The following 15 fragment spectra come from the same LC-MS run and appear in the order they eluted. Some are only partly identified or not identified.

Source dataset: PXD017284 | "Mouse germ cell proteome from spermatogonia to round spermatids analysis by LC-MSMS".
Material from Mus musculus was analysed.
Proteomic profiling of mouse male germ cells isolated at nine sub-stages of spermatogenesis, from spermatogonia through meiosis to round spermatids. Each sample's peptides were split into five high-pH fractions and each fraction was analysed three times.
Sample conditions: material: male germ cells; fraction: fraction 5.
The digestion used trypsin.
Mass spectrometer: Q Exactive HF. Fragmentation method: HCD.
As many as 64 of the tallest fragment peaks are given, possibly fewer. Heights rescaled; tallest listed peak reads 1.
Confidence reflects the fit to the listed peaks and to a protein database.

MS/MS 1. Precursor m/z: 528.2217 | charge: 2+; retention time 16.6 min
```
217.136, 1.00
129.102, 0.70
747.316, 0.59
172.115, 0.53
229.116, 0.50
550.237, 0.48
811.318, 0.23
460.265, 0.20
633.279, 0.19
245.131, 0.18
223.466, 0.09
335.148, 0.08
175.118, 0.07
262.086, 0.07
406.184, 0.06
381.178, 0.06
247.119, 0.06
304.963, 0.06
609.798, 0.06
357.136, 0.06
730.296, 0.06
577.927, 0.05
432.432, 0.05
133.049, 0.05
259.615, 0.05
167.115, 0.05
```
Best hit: MINM[+15.9949]GSAC[+57.0215]R [99%]
Modified residues: oxidation on M4 and carbamidomethylation on C8 | Precursor mass error: -6.6 ppm | Cleavages seen: 5 of 8 | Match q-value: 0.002 | Order not fixed by the main ion series: M1-I2, N3-M4, G5-S6
Matched peaks:
y(1): 175.118
a(2): 217.136
b(2): 245.131
y(2): 335.148
y(3): 406.184
y(5): 550.237
y(6)-CH4SO: 633.279
y(7)-CH4SO: 747.316
y(7): 811.318

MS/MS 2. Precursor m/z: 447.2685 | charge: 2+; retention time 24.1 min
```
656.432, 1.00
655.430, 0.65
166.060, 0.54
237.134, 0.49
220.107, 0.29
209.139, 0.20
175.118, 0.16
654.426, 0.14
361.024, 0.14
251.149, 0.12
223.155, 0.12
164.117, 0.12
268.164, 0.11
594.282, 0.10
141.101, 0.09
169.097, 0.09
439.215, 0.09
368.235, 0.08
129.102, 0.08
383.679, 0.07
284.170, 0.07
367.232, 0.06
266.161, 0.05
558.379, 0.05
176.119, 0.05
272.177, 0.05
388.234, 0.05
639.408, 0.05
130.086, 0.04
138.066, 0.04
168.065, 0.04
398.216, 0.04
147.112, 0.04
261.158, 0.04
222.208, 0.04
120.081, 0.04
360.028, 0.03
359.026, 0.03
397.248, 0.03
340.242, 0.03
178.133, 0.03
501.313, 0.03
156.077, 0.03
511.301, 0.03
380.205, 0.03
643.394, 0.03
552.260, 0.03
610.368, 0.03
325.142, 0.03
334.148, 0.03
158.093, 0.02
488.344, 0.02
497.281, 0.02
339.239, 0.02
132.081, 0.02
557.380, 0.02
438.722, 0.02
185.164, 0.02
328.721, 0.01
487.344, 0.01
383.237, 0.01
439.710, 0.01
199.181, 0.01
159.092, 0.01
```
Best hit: HLFIVHK [90%]
Modified residues: none | Precursor mass error: -6.6 ppm | Cleavages seen: 5 of 6 | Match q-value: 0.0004 | Order not fixed by the main ion series: H1-L2
Matched peaks:
imm F: 120.081
y(1)-H2O: 129.102
y(1)-NH3: 130.086
y(1): 147.112
a(2): 223.155
b(2): 251.149
y(2)-H2O: 266.161
y(2): 284.170
b(3)-H2O: 380.205
y(3): 383.237
b(3): 398.216
b(4): 511.301
b(5): 610.368
y(5): 643.394

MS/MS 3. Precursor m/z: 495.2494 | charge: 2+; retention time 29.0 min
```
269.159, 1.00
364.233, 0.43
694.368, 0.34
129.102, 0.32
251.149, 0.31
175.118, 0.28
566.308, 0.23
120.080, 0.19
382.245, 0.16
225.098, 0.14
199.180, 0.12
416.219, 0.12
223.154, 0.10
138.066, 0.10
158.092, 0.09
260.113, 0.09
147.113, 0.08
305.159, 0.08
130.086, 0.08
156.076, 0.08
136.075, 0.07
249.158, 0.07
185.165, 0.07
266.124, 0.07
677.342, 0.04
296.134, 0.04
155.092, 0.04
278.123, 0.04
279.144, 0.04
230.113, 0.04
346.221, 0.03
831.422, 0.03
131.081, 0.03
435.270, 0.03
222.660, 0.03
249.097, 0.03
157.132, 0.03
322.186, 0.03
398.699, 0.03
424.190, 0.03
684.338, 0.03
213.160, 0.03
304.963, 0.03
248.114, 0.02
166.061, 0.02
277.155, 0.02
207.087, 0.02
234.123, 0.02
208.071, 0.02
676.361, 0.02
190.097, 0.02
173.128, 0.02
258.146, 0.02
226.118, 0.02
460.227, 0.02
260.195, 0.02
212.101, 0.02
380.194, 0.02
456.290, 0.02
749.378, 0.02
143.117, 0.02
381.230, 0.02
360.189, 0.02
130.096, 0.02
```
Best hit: ASHQMLFR [99%]
Modified residues: none | Precursor mass error: -7.1 ppm | Cleavages seen: 6 of 7 | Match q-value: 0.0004 | Order not fixed by the main ion series: A1-S2
Matched peaks:
imm F: 120.080
a(2): 131.081
y(1)-NH3: 158.092
y(1): 175.118
b(5)^2: 278.123
b(3): 296.134
y(2)-NH3: 305.159
y(2): 322.186
y(6)^2: 416.219
b(4): 424.190
y(3): 435.270
y(4): 566.308
y(5)-NH3: 677.342
y(5): 694.368
y(6): 831.422

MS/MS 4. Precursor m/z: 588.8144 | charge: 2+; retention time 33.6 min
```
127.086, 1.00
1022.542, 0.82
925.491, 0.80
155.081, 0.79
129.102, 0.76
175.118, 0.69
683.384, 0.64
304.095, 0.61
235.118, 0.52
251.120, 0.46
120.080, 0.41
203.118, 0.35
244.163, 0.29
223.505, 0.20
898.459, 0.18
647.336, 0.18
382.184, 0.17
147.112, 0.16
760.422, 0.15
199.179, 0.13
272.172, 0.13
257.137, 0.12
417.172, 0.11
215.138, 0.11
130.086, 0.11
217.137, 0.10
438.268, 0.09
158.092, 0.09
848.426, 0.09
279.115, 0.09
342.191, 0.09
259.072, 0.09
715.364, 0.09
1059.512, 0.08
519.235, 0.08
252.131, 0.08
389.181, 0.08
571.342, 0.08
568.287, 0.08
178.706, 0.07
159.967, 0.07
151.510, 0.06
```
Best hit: GPPPLFQQHR [95%]
Modified residues: none | Precursor mass error: -4.9 ppm | Cleavages seen: 5 of 9 | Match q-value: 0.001 | Order not fixed by the main ion series: G1-P2, P4-L5, Q7-H9
Matched peaks:
imm F: 120.080
a(2): 127.086
b(2): 155.081
y(1)-NH3: 158.092
y(1): 175.118
b(3): 252.131
y(4): 568.287
y(5): 715.364
b(8)-NH3: 848.426
y(7): 925.491
y(8): 1022.542

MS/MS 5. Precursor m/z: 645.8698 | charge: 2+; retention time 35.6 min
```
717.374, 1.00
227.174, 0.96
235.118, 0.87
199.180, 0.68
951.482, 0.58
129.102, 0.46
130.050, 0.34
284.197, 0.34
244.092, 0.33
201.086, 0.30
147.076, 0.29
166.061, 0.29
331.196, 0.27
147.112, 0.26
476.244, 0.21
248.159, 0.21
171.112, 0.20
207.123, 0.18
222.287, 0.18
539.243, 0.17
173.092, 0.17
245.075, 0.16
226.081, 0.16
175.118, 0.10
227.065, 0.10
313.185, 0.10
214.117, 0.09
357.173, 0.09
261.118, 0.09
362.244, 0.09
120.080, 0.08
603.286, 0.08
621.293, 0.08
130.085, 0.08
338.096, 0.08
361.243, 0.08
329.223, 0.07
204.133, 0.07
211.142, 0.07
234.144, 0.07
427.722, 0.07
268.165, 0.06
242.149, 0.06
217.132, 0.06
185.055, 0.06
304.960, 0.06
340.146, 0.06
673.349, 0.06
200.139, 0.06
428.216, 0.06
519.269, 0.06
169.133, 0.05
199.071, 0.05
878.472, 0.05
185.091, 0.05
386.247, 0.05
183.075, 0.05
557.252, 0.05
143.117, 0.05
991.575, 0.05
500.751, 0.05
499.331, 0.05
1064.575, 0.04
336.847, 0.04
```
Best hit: ILIPHPTSTPSK [99%]
Modified residues: none | Precursor mass error: -7.2 ppm | Cleavages seen: 8 of 11 | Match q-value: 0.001 | Order not fixed by the main ion series: P6-T7, S8-T9
Matched peaks:
y(1)-H2O: 129.102
y(1)-NH3: 130.085
y(1): 147.112
a(2): 199.180
b(2): 227.174
y(2): 234.144
y(3)-H2O: 313.185
y(3): 331.196
y(8)^2: 427.722
y(9)^2: 476.244
y(5): 519.269
PHPTST internal: 621.293
y(7): 717.374
y(9): 951.482
y(10): 1064.575

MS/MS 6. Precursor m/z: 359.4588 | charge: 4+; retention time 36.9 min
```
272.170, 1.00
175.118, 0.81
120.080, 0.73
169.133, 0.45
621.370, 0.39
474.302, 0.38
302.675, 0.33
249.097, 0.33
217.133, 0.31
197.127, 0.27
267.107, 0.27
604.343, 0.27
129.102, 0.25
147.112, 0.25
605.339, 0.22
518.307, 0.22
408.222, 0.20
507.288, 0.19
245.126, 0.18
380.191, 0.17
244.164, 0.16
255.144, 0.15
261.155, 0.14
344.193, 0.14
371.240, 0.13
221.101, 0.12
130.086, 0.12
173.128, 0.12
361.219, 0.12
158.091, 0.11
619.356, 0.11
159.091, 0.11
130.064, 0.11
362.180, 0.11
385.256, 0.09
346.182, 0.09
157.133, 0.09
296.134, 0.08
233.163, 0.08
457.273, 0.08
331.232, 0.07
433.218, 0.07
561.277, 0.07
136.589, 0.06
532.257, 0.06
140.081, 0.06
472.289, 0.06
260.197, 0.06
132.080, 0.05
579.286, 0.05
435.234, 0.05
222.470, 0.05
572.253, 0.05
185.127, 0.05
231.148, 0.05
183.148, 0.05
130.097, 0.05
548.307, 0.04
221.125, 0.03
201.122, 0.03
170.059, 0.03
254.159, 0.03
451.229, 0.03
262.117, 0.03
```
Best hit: EHLAQKPVFLPR [99%]
Modified residues: none | Precursor mass error: -5.7 ppm | Cleavages seen: 7 of 11 | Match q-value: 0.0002 | Order not fixed by the main ion series: E1-H2, K6-F9
Matched peaks:
imm F: 120.080
y(2)^2: 136.589
y(1)-NH3: 158.091
y(1): 175.118
b(2)-H2O: 249.097
y(2)-H2O: 254.159
y(2)-NH3: 255.144
b(2): 267.107
y(2): 272.170
PVF internal: 344.193
b(3)-H2O: 362.180
b(3): 380.191
y(3): 385.256
b(4)-H2O: 433.218
b(4): 451.229
KPVF internal: 472.289
b(5)-H2O: 561.277
b(5): 579.286

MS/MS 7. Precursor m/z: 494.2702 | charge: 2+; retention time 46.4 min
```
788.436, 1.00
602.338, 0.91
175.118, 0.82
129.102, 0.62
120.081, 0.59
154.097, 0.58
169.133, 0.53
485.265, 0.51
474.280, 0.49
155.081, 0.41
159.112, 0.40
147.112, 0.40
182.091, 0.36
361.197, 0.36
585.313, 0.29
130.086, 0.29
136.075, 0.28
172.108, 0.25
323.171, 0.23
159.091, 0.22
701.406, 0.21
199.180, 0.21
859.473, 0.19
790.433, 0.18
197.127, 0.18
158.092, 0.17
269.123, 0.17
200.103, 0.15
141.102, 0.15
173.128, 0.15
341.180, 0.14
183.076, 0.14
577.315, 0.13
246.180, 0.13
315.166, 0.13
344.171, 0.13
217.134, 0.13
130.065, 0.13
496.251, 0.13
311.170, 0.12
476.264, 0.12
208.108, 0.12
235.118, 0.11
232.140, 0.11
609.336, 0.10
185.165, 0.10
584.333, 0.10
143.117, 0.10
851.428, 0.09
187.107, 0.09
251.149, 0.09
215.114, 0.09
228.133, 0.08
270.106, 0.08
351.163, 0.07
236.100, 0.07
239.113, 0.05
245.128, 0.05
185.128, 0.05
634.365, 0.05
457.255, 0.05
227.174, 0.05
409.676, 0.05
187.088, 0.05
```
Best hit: QASVQLWR [99%]
Modified residues: none | Precursor mass error: -4.0 ppm | Cleavages seen: 7 of 7 | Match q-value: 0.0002 | Order not fixed by the main ion series: none
Matched peaks:
y(1)-NH3: 158.092
imm W: 159.091
SV-CO internal: 159.112
a(2): 172.108
y(1): 175.118
b(2)-H2O: 182.091
b(2)-NH3: 183.076
SV internal: 187.107
b(2): 200.103
VQ internal: 228.133
b(3)-H2O: 269.123
b(3)-NH3: 270.106
SVQ internal: 315.166
y(2)-NH3: 344.171
y(2): 361.197
y(3)-NH3: 457.255
y(3): 474.280
precursor-H2O^2: 485.265
b(5)-H2O: 496.251
y(4)-NH3: 585.313
y(4): 602.338
b(6)-H2O: 609.336
y(5): 701.406
y(6): 788.436
y(7): 859.473

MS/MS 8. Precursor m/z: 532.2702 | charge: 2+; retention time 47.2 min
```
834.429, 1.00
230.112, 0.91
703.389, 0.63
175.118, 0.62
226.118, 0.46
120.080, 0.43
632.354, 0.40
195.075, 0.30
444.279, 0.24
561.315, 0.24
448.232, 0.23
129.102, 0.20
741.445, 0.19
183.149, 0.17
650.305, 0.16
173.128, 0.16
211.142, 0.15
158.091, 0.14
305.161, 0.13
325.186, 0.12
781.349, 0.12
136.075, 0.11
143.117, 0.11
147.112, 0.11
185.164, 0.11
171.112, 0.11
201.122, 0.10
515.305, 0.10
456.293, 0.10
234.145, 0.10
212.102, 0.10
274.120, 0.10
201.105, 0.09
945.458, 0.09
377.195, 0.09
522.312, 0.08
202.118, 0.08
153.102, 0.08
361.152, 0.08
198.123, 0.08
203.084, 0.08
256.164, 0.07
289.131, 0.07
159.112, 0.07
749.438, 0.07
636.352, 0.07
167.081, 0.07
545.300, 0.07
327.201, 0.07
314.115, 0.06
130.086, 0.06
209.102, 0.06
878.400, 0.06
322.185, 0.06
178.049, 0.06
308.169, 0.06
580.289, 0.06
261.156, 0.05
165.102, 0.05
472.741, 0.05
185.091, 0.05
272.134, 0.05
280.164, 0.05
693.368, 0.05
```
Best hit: TQMAALAAMR [99%]
Modified residues: none | Precursor mass error: -5.2 ppm | Cleavages seen: 7 of 9 | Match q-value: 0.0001 | Order not fixed by the main ion series: T1-Q2, A8-M9
Matched peaks:
y(1)-NH3: 158.091
y(1): 175.118
a(2): 202.118
MA internal: 203.084
b(2)-H2O: 212.102
b(2): 230.112
AAL internal: 256.164
MAA internal: 274.120
y(2)-NH3: 289.131
y(6)-NH3^2: 308.169
AALA internal: 327.201
b(3): 361.152
y(3): 377.195
y(4): 448.232
y(5): 561.315
y(6): 632.354
y(7): 703.389
y(8): 834.429
y(9)-NH3: 945.458

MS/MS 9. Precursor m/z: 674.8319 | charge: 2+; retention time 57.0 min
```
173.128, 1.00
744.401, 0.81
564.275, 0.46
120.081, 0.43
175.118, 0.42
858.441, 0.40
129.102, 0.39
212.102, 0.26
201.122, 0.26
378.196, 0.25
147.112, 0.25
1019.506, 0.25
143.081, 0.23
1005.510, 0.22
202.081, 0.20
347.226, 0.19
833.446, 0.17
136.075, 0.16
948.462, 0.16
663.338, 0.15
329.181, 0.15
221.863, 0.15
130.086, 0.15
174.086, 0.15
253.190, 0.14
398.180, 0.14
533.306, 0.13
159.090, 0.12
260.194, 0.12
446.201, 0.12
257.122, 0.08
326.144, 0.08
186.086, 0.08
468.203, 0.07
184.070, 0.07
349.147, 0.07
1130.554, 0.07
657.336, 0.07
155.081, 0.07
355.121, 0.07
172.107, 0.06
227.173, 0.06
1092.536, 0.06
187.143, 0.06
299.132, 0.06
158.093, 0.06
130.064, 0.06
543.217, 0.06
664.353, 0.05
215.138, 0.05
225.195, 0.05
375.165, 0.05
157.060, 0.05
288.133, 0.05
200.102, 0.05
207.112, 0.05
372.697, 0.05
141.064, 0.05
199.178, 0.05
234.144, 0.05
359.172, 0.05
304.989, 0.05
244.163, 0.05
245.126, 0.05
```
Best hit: AANSFNPNWSLK [99%]
Modified residues: none | Precursor mass error: -5.9 ppm | Cleavages seen: 9 of 11 | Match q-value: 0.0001 | Order not fixed by the main ion series: P7-N8
Matched peaks:
imm F: 120.081
y(1)-H2O: 129.102
y(1)-NH3: 130.086
b(2): 143.081
y(1): 147.112
imm W: 159.090
b(3): 257.122
y(2): 260.194
b(4)-H2O: 326.144
y(3): 347.226
NSF internal: 349.147
FNP internal: 359.172
y(6)^2: 372.697
PNW internal: 398.180
SFNP internal: 446.201
y(4): 533.306
y(6): 744.401
y(7): 858.441
y(8): 1005.510
y(9): 1092.536

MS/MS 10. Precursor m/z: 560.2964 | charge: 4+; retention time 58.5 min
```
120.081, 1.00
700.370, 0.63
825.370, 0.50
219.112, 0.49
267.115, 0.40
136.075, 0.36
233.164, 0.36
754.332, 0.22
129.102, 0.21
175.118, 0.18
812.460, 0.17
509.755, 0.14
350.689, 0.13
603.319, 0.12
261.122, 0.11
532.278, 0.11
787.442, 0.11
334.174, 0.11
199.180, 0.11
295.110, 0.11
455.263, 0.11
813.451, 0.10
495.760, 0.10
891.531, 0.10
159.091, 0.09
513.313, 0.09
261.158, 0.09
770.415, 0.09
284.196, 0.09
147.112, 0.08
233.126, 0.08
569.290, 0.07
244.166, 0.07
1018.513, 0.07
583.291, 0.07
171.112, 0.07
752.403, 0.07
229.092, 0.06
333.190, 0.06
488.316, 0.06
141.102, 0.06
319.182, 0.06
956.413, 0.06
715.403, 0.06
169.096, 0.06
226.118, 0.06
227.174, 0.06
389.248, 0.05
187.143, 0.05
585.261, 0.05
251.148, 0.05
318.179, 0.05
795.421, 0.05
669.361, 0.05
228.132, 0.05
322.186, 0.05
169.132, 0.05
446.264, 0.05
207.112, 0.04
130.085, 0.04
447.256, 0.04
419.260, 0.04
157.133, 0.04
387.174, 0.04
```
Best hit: FLGAVTLTHSGGHFIPAAASQR [90%]
Modified residues: none | Precursor mass error: -6.3 ppm | Cleavages seen: 7 of 21 | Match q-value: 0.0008 | Order not fixed by the main ion series: F1-L2, A4-F14, A18-Q21
Matched peaks:
imm F: 120.081
y(1): 175.118
GAV internal: 228.132
a(2): 233.164
b(2): 261.158
b(3): 318.179
y(7)^2: 350.689
y(5): 532.278
y(11)-NH3^2: 569.290
y(6): 603.319
y(7): 700.370
y(8): 813.451

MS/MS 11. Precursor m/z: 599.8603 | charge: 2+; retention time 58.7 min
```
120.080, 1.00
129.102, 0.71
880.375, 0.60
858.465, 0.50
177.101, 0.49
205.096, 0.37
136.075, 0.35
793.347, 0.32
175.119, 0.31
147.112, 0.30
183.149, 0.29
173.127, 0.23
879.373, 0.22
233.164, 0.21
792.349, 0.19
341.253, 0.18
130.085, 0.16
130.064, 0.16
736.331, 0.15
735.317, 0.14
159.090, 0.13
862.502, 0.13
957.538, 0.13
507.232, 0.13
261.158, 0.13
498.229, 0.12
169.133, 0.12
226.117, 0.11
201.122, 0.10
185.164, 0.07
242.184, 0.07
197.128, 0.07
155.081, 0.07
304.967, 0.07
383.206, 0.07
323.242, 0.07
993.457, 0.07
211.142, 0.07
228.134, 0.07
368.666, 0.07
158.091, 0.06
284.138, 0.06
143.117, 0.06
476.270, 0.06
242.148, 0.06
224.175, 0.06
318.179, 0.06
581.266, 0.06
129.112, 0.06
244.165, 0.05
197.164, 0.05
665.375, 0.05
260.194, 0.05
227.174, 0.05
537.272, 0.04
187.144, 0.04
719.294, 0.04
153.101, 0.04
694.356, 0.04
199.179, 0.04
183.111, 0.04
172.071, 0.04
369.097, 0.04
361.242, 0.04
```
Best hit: KLVPWVDTIK [99%]
Modified residues: none | Precursor mass error: -5.1 ppm | Cleavages seen: 6 of 9 | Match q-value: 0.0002 | Order not fixed by the main ion series: K1-L2, P4-V6
Matched peaks:
y(1)-H2O: 129.102
y(1)-NH3: 130.085
y(1): 147.112
imm W: 159.090
b(2)-H2O: 224.175
b(2): 242.184
y(2): 260.194
b(3)-H2O: 323.242
b(3): 341.253
y(3): 361.242
y(4): 476.270
y(7): 858.465
y(8): 957.538

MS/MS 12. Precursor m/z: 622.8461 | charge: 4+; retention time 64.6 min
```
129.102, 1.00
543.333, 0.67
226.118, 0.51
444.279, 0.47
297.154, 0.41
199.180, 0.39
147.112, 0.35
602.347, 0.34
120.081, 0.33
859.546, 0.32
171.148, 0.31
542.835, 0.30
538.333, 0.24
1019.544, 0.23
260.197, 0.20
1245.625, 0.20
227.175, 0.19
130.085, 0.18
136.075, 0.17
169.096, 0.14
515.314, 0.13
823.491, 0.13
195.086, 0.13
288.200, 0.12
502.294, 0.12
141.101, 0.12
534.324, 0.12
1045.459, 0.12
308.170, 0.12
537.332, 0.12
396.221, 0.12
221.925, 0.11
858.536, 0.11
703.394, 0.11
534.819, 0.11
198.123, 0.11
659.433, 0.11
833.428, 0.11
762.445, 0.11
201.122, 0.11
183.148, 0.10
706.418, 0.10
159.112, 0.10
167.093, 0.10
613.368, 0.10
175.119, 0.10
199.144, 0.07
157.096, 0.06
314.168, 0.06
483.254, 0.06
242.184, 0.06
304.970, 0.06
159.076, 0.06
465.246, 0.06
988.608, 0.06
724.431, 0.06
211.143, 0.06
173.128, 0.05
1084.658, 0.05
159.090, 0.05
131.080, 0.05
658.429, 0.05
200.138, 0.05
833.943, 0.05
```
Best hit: KIPAGAVSVLLGHPDVSGSTSAPSLK [90%]
Modified residues: none | Precursor mass error: -5.8 ppm | Cleavages seen: 11 of 25 | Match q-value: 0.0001 | Order not fixed by the main ion series: K1-I2, P3-A6, V7-S8, L10-H13, P14-S19, P23-S24
Matched peaks:
y(1)-H2O: 129.102
y(1)-NH3: 130.085
y(1): 147.112
PAG internal: 226.118
b(2): 242.184
y(2): 260.197
PAGA internal: 297.154
LGH internal: 308.170
PAGAV internal: 396.221
y(4): 444.279
PAGAVS internal: 483.254
y(5): 515.314
b(6): 538.333
y(6): 602.347
b(13)-H2O^2: 613.368
y(7): 703.394
b(8)-H2O: 706.418
b(8): 724.431
b(9): 823.491
y(17)^2: 833.428
y(13): 1245.625

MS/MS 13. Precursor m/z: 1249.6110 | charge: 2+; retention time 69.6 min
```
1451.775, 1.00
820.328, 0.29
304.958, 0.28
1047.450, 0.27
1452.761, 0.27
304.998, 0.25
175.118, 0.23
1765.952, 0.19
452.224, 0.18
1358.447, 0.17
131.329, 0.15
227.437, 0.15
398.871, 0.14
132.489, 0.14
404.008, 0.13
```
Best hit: MAEYTHSAGVPSLNAALMHTLQR [60%]
Matched peaks:
y(1): 175.118
b(7): 820.328
b(10): 1047.450
y(13): 1451.775
y(17): 1765.952

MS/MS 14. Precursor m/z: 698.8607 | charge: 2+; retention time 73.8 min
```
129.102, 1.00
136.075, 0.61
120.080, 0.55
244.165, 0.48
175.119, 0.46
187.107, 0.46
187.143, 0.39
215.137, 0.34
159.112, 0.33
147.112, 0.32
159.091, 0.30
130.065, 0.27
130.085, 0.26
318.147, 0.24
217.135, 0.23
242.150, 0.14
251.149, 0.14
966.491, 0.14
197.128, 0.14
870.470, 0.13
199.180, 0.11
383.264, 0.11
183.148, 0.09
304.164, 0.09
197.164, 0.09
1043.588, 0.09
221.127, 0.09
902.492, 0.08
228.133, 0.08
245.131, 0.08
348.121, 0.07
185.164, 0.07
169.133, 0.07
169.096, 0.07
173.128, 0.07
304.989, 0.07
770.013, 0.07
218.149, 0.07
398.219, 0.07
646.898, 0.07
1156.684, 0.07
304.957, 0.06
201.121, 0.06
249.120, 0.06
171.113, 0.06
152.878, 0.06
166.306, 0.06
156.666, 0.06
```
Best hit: SVMLYVAEM[+15.9949]IPK [90%]
Modified residues: oxidation on M9 | Precursor mass error: -5.3 ppm | Cleavages seen: 5 of 11 | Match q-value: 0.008 | Order not fixed by the main ion series: S1-V2, Y5-I10
Matched peaks:
y(1)-H2O: 129.102
y(1)-NH3: 130.085
imm Y: 136.075
y(1): 147.112
a(2): 159.112
b(2)-H2O: 169.096
b(2): 187.107
y(2): 244.165
b(3): 318.147
AEM[+15.9949] internal: 348.121
y(8)-CH4SO: 902.492
y(8): 966.491

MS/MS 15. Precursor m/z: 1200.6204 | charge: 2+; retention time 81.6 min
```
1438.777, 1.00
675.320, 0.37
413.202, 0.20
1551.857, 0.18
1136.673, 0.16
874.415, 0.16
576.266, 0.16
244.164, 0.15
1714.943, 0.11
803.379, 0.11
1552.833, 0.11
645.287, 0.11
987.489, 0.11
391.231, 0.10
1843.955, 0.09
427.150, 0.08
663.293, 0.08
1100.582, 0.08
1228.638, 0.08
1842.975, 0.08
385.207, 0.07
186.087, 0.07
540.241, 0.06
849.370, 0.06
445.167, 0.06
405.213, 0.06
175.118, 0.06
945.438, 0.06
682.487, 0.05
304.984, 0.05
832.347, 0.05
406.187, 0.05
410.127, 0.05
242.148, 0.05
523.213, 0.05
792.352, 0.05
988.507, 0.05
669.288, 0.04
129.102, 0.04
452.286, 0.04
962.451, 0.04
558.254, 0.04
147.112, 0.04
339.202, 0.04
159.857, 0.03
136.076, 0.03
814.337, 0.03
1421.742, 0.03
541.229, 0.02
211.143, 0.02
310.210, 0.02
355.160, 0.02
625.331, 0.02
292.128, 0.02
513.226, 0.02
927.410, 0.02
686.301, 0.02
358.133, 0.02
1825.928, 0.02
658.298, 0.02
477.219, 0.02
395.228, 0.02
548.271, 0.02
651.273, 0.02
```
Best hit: NADGSIQYLPIQLLAQPTAAC[+57.0215]R [90%]
Modified residues: carbamidomethylation on C21 | Precursor mass error: -0.2 ppm | Cleavages seen: 16 of 21 | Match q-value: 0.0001 | Order not fixed by the main ion series: N1-A2, D3-G4, P10-I11, P17-T18, A20-C21
Matched peaks:
imm Y: 136.076
y(1): 175.118
b(2): 186.087
LP internal: 211.143
IQ internal: 242.148
QY internal: 292.128
PIQ internal: 339.202
b(4): 358.133
IQY internal: 405.213
y(3): 406.187
b(5)-H2O: 427.150
b(5): 445.167
LPIQ internal: 452.286
y(4): 477.219
b(6)-H2O: 540.241
b(6)-NH3: 541.229
b(6): 558.254
y(6)-NH3: 658.298
b(7)-NH3: 669.288
y(6): 675.320
b(7): 686.301
y(7): 803.379
b(8)-NH3: 832.347
b(8): 849.370
y(8): 874.415
b(9): 962.451
y(9): 987.489
y(10): 1100.582
y(11): 1228.638
y(13)-NH3: 1421.742
y(13): 1438.777
y(14): 1551.857
y(16): 1842.975